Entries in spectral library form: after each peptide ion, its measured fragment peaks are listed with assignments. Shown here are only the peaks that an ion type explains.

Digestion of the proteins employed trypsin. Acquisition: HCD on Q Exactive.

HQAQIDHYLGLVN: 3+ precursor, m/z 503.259
101.07 17 immonium Q
110.07 58 immonium H
133.06 100 y_1
136.08 81 immonium Y
214.12 12 y_2-H2O
266.12 13 b_2
415.70 65 b_7^2+
497.23 44 b_8^2+
553.77 15 b_9^2+
582.28 78 b_10^2+
638.82 6 b_11^2+
693.33 10 b_6
830.39 17 b_7
Match probability: 99%

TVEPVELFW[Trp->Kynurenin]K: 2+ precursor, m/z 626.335
102.06 3 immonium E
120.08 4 immonium F
129.10 5 y_1-H2O
130.09 3 y_1-NH3
147.11 5 y_1
169.13 5 internal PV-CO
173.13 100 a_2
183.11 1 b_2-H2O
197.13 4 internal PV
201.12 48 b_2
229.12 7 internal VE
261.16 1 internal LF
308.16 2 internal VEP-H2O
320.16 4 y_2-NH3
326.17 9 internal VEP
330.17 7 b_3
337.19 7 y_2
338.15 2 internal FW[Trp->Kynurenin]
342.20 2 internal VEL
409.21 2 b_4-H2O
439.26 8 internal PVEL
461.76 10 y_7^2+
466.25 2 y_3-H2O
484.26 12 y_3
586.32 5 internal PVELF
597.34 11 y_4
708.37 3 y_5-H2O
726.38 13 y_5
776.40 3 internal PVELFW[Trp->Kynurenin]
825.45 7 y_6
904.50 1 y_7-H2O
922.50 39 y_7
1033.54 11 y_8-H2O
1051.55 19 y_8
Match probability: 90%

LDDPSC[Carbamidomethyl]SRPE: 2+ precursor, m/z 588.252
102.06 7 immonium E
133.04 6 immonium C(cam)
201.12 24 a_2
229.12 25 b_2
245.11 14 y_2
344.15 18 b_3
416.69 53 y_7^2+
474.20 12 y_8^2+
488.25 13 y_4
648.28 23 y_5
735.31 40 y_6
814.35 5 y_7-H2O
832.36 100 y_7
914.36 8 b_8-NH3
947.39 27 y_8
1062.42 23 y_9
Match probability: 99%

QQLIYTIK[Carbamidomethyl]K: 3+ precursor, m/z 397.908
101.07 11 a_1
129.10 38 y_1-H2O
130.09 29 y_1-NH3
136.08 100 immonium Y
147.11 34 y_1
239.11 9 b_2-H2O
240.10 5 b_2-NH3
332.23 13 y_2
352.20 11 b_3-H2O
353.18 5 b_3-NH3
465.28 13 b_4-H2O
546.37 17 y_4
709.42 12 y_5
Match probability: 90%

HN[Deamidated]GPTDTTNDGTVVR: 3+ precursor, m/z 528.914
110.07 51 immonium H
175.12 33 y_1
216.10 4 internal TN
230.08 8 internal ND
245.61 10 b_5-H2O^2+
253.09 24 b_2
257.16 8 y_2-NH3
274.19 21 y_2
303.12 10 b_6-H2O^2+
310.12 24 b_3
353.64 13 b_7-H2O^2+
362.65 3 b_7^2+
373.26 35 y_3
404.17 17 b_8-H2O^2+
474.30 21 y_4
490.21 20 b_5-H2O
508.22 34 b_5
513.32 9 y_5-H2O
531.33 100 y_5
605.23 18 b_6-H2O
623.24 69 b_6
628.35 4 y_6-H2O
646.35 72 y_6
706.28 42 b_7-H2O
724.29 23 b_7
742.39 12 y_7-H2O
743.37 28 y_7-NH3
760.40 92 y_7
807.33 12 b_8-H2O
825.34 9 b_8
843.43 4 y_8-H2O
844.42 17 y_8-NH3
861.44 19 y_8
Match probability: 98%